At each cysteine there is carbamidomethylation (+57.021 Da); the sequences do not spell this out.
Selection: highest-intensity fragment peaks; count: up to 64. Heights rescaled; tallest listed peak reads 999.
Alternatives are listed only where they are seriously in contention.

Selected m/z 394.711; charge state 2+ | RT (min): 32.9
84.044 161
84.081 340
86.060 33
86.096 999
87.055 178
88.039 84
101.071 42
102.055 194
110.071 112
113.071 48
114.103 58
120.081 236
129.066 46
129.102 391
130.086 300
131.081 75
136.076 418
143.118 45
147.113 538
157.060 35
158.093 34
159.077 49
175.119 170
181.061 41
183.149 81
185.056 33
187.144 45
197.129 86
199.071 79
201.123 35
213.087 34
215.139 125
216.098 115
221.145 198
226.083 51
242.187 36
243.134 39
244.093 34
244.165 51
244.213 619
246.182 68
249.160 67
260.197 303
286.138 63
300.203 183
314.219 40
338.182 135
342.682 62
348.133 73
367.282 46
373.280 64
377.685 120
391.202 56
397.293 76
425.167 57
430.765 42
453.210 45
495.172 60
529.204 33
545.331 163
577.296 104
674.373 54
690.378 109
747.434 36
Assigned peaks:
* 147.113 = y1 +K
* 260.197 = y2 +L
* 373.280 = y3 +I
* 545.331 = y5 +GD
* 674.373 = y6 +E
* 244.093 = b2 +NE
* 129.102 = y1-H2O
* 130.086 = y1-NH3
* 242.187 = y2-H2O
* 226.083 = b2-H2O
* 87.055 = a1
* 216.098 = a2
* 286.138 = GDI internal
* 84.044 = imm(E-H2O)
* 84.081 = imm(K-NH3)
* 86.096 = imm(L/I)
* 88.039 = imm(D)
* 102.055 = imm(E)
ID: NEGDILK
ID confidence: very likely
Competing matches: n/a
Calculated mass: 787.4076 Da; Intensity explained: 49%; Cleavages seen: 5 of 6; Measured neutral mass: 787.407 Da

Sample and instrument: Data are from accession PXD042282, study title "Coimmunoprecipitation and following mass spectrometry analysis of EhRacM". Species of origin: Entamoeba histolytica HM-1:IMSS. Conditions of this sample: strain: HM-1:IMSS; material: trophozoites; genotype: HA-EhRacM overexpression; treatment: DSP crosslinking; medium: BIS medium; extract: anti-HA co-immunoprecipitation eluate. The peptides come from proteins digested with trypsin. The experiment used Orbitrap Fusion Lumos as its mass spectrometer.